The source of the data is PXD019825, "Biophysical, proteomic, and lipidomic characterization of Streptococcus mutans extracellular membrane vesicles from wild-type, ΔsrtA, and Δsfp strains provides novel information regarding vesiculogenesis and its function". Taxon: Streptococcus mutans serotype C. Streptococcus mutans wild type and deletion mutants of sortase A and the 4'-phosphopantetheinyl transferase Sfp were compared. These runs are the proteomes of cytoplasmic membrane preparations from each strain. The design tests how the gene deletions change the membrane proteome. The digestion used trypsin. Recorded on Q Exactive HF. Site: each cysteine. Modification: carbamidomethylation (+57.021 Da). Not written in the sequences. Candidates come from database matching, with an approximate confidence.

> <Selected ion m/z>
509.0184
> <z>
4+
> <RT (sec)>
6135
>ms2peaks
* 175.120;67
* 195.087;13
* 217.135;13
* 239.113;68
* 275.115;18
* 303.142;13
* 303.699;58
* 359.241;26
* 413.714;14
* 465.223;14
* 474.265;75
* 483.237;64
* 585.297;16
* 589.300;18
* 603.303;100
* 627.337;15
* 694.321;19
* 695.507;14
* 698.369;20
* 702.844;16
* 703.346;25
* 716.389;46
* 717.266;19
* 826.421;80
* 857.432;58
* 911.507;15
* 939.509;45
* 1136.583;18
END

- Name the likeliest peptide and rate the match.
  LMRPEAQIQSYIEDALR (prob. 0.99)

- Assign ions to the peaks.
  175.120  y1
217.135  a2
359.241  y3
413.714  b7++
474.265  y4
585.297  y5-H2O
603.303  y5
627.337  b5
698.369  b6
716.389  y6
826.421  b7
911.507  a8
939.509  b8
1136.583  b10-H2O

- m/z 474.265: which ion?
  Peak m/z 474.265 -> y4: the last 4 residues (DALR), charge 1+.

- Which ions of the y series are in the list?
  y1, y3, y4, y5 and y6.

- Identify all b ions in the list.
  b5, b6, b7 and b8.